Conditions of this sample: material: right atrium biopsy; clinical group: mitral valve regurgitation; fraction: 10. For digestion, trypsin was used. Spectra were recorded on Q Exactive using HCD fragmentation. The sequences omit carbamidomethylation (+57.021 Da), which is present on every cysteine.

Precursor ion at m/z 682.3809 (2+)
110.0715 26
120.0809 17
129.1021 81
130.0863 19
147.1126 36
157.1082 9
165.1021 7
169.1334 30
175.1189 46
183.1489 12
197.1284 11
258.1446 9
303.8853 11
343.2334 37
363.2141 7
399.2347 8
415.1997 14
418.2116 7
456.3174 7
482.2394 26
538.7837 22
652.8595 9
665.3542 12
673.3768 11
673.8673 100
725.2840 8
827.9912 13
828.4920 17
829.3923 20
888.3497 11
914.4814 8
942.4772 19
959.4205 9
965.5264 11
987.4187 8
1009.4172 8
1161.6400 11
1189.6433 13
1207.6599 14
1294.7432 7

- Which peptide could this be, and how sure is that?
  RLENNHAQLLR
ID confidence: very strong
Competing matches: none close

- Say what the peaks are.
  110.0715 (immonium H), 157.1082 (y1-H2O), 175.1189 (y1), 399.2347 (b3), 418.2116 (b7²⁺), 482.2394 (b8²⁺), 538.7837 (b9²⁺), 673.3768 (precursor-H2O²⁺), 673.8673 (precursor-NH3²⁺), 965.5264 (y8), 1189.6433 (b10), 1207.6599 (y10)

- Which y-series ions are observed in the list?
  y1, y8 and y10.

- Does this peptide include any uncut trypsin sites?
  Yes; the enzyme missed 1, after R1.